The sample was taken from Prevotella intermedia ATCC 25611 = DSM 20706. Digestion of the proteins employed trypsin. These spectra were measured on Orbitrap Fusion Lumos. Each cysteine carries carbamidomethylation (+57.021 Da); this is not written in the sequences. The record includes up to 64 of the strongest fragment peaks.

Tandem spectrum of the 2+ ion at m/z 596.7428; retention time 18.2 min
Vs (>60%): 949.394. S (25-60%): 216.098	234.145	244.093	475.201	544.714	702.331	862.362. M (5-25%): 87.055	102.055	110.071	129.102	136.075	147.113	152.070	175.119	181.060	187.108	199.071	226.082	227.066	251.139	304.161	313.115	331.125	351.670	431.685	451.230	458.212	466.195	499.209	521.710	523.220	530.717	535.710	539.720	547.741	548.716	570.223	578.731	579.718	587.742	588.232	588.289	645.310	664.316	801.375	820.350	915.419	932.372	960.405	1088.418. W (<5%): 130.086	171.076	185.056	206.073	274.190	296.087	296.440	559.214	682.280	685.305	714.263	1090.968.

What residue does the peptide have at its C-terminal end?
Glutamate, i.e. E.

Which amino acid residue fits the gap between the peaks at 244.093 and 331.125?
A gap of 87.032 fits serine (S), residue mass 87.032.

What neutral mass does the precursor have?
Take the m/z, subtract 1.00728, multiply what remains by 2, and you get 1191.471 Da.

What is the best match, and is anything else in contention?
NESCGGHFRE (high, 99%)

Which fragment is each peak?
304.16 (y2) | 451.23 (y3) | 588.29 (y4) | 645.31 (y5) | 702.33 (y6) | 351.67 (y6^2) | 862.36 (y7) | 431.69 (y7^2) | 949.39 (y8) | 475.20 (y8^2) | 539.72 (y9^2) | 244.09 (b2) | 331.13 (b3) | 523.22 (b9^2) | 685.31 (y6-17) | 932.37 (y8-17) | 466.20 (y8-18^2) | 530.72 (y9-18^2) | 226.08 (b2-18) | 227.07 (b2-17) | 313.12 (b3-18) | 87.06 (a1) | 216.10 (a2) | 587.74 (precursor-18^2) | 588.23 (precursor-17^2) | 102.06 (imm E) | 110.07 (imm H)

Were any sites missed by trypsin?
It contains 1, located after R9.

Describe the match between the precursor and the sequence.
Calculated m/z 596.7436 implies an error of -1.4 ppm.